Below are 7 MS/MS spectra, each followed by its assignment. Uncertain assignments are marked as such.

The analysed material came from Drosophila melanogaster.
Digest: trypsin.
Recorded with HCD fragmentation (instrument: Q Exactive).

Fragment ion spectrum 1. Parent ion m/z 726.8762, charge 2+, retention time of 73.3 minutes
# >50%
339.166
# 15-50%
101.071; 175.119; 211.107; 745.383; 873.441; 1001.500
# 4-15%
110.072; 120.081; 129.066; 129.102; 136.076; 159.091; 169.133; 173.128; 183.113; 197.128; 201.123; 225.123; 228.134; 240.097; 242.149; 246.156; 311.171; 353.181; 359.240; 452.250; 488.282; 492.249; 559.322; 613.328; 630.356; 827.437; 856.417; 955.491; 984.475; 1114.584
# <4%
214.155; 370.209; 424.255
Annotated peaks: 101.071 is a1, 129.102 is y1-H2O, 240.097 is b2-H2O, 452.250 is int EPPK, 613.328 is y6-NH3, 630.356 is y6, 745.383 is y7, 856.417 is y8-NH3, 873.441 is y8
Candidate: QEPPKQN[Deamidated]GNKPSK
Estimated probability: 80%
Other contenders: none found

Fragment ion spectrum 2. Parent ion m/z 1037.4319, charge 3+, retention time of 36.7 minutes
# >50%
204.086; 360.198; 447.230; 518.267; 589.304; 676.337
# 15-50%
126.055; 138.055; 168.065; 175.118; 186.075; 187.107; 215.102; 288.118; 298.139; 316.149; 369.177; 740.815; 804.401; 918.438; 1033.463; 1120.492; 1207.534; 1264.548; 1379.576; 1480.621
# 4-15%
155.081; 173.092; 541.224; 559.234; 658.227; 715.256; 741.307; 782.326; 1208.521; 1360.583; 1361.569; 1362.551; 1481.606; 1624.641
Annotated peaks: 155.081 is int GP, 173.092 is int TA, 175.118 is y1, 187.107 is a2, 215.102 is b2, 288.118 is int TAD, 298.139 is b3-H2O, 316.149 is b3, 360.198 is y3, 369.177 is b4-H2O, 447.230 is y4, 518.267 is y5, 541.224 is b6-H2O, 559.234 is b6, 589.304 is y6, 676.337 is y7, 740.815 is y15++, 782.326 is b9-H2O, 804.401 is y8, 918.438 is y9, 1033.463 is y10, 1120.492 is y11, 1207.534 is y12, 1264.548 is y13, 1361.569 is y14-H2O, 1362.551 is y14-NH3, 1379.576 is y14, 1480.621 is y15
Candidate: DVTADGPGSENGDAGAAGSTN[Deamidated]GSSDNQSAASGQR selected as M+1
Estimated probability: 90%
Other contenders: none found
Cleavages seen: 17 of 33

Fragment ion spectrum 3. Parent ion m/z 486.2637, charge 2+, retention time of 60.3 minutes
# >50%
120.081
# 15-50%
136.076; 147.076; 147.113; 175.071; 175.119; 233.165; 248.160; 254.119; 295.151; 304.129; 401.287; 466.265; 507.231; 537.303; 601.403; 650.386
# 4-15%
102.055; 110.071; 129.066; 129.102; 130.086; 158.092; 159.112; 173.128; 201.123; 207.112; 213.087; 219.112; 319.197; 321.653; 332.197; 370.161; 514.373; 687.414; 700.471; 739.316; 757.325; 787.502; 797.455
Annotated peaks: 120.081 is F immonium, 129.102 is y1-H2O, 130.086 is y1-NH3, 147.076 is a2, 147.113 is y1, 175.071 is b2, 219.112 is int AF, 248.160 is y2, 304.129 is b3-H2O, 319.197 is y3, 332.197 is int FLA, 466.265 is y4, 537.303 is y5, 650.386 is y6, 797.455 is y7
Candidate: SSFLAFATK
Estimated probability: 99%
Other contenders: none found
Cleavages seen: 7 of 8
Cleavage: one end was not made by the enzyme

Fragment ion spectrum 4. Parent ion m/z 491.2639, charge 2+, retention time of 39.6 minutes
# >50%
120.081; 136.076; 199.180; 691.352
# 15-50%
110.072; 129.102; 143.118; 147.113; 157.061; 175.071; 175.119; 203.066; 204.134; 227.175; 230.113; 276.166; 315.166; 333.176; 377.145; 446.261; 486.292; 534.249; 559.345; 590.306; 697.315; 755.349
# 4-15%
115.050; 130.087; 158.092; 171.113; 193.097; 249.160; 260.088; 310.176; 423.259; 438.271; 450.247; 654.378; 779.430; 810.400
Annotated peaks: 120.081 is F immonium, 158.092 is y1-NH3, 175.119 is y1, 199.180 is a2, 227.175 is b2, 450.247 is y3, 590.306 is y5-CH4SO, 691.352 is y6-CH4SO, 755.349 is y6
Candidate: LITGM[Oxidation]FQR
Estimated probability: 35%
Other contenders: none found

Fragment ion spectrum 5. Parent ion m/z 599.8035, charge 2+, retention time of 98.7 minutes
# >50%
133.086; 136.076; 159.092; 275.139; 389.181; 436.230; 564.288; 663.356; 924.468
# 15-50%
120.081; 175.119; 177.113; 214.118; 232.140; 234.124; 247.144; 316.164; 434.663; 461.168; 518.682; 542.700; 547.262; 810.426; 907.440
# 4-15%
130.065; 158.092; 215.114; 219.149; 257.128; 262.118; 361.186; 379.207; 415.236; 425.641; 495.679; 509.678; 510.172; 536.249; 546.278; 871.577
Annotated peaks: 120.081 is F immonium, 158.092 is y1-NH3, 175.119 is y1, 214.118 is int VN, 215.114 is y2-NH3, 232.140 is y2, 234.124 is int NF-CO, 247.144 is a2, 257.128 is b2-H2O, 262.118 is int NF, 275.139 is b2, 361.186 is a3, 379.207 is y3, 389.181 is b3, 436.230 is y4, 536.249 is b4, 547.262 is y5-NH3, 564.288 is y5, 663.356 is y6, 810.426 is y7, 907.440 is y8-NH3, 924.468 is y8
Candidate: [Formyl]-FVNFVQGFGR
Estimated probability: 85%
Other contenders: none found
Cleavages seen: 8 of 9

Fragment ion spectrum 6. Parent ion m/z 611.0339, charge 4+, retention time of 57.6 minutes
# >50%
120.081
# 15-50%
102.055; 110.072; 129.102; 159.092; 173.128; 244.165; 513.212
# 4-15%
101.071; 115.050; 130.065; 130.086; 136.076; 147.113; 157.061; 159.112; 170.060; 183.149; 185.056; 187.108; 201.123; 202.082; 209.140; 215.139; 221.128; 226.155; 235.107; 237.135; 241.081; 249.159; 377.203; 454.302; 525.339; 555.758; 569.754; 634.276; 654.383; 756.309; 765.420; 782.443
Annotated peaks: 101.071 is Q immonium, 102.055 is E immonium, 110.072 is H immonium, 120.081 is F immonium, 129.102 is y1-H2O, 130.086 is y1-NH3, 147.113 is y1, 209.140 is a2, 226.155 is y2-H2O, 237.135 is b2, 244.165 is y2, 454.302 is y4, 513.212 is b9++, 525.339 is y5, 569.754 is b10++, 634.276 is b11++, 654.383 is y6, 756.309 is b13++, 765.420 is y7-NH3, 782.443 is y7
Candidate: HVAKDEDDDLEEDFQEAPLPK selected as M+1
Estimated probability: 99%
Other contenders: none found
Cleavages seen: 11 of 20

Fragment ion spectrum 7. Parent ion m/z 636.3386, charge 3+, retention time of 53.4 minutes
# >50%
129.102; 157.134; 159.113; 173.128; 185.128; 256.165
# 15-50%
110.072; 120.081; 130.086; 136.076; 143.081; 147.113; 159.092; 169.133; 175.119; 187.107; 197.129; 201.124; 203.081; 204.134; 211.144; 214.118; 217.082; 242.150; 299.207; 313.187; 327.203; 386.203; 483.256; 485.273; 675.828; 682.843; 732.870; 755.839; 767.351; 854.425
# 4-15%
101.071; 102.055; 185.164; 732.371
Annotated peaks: 101.071 is Q immonium, 102.055 is E immonium, 110.072 is H immonium, 129.102 is y1-H2O, 130.086 is y1-NH3, 147.113 is y1, 157.134 is a2, 185.128 is b2, 214.118 is int AAA, 242.150 is int AAV, 256.165 is b3, 299.207 is a4, 313.187 is int AAAV, 327.203 is b4, 485.273 is y5, 675.828 is y13-H2O++, 732.371 is y14-H2O++, 732.870 is y14-H2O++ 13C, 767.351 is y7-H2O
Candidate: LAAAVLGGVEQIHM[Dioxidation]PPGSK
Estimated probability: 40%
Other contenders: none found